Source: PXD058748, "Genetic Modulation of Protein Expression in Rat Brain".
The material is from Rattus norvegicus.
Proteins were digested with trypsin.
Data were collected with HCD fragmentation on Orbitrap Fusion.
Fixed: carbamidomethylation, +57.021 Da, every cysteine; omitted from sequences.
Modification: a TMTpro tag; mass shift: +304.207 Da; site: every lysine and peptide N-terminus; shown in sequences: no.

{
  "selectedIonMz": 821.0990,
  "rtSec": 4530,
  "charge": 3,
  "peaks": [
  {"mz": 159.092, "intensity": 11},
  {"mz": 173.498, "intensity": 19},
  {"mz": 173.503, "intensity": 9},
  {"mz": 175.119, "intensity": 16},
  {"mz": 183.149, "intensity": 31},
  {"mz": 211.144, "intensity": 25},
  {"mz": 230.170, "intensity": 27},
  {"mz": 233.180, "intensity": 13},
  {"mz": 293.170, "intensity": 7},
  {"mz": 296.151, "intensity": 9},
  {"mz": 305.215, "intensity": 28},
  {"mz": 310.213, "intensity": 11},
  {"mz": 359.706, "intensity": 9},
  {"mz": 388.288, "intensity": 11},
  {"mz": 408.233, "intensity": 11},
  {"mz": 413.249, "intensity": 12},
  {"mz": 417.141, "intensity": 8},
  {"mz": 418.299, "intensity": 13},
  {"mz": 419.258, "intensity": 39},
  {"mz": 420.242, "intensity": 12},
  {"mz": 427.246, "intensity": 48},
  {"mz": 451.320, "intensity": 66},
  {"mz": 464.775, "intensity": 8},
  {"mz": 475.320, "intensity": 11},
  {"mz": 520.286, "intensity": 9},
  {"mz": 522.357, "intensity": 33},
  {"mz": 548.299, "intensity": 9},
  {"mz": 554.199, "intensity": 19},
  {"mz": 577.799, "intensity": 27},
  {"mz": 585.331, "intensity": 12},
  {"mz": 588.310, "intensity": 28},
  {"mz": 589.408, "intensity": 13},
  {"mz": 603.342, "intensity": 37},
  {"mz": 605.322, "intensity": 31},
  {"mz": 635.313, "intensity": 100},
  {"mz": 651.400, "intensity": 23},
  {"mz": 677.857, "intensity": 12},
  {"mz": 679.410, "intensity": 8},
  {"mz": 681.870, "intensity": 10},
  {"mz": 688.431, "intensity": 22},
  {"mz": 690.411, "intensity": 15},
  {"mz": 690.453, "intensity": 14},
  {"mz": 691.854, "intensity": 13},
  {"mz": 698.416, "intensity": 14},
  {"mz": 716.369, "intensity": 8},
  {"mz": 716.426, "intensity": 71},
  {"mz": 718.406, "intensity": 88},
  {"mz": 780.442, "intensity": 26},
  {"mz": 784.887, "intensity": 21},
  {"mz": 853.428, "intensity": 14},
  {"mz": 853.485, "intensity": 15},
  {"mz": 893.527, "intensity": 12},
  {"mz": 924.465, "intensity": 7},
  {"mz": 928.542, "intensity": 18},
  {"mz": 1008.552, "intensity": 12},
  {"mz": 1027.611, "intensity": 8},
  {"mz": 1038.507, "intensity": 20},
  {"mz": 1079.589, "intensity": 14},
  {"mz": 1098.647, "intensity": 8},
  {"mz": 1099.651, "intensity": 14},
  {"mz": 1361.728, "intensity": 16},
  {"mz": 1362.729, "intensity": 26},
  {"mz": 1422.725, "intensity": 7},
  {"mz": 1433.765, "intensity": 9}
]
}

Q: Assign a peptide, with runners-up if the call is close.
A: {"NPSIHWDDIADLEEAK": 0.99}

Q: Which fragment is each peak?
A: {"159.092": "Imm-W", "305.215": "intact tag", "417.141": "internal WDD", "419.258": "b1", "427.246": "b5^2+", "451.320": "y1", "520.286": "b6^2+", "522.357": "y2", "554.199": "internal HWDD", "577.799": "b7^2+", "585.331": "b3-H2O", "603.342": "b3", "635.313": "b8^2+", "651.400": "y3", "688.431": "a4", "691.854": "b9^2+", "698.416": "b4-H2O", "716.426": "b4", "780.442": "y4", "784.887": "b11^2+", "853.485": "b5", "893.527": "y5", "1008.552": "y6", "1079.589": "y7", "1422.725": "y10"}

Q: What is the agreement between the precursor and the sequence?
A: m/z (calc) = 821.1000; error = -1.2 ppm.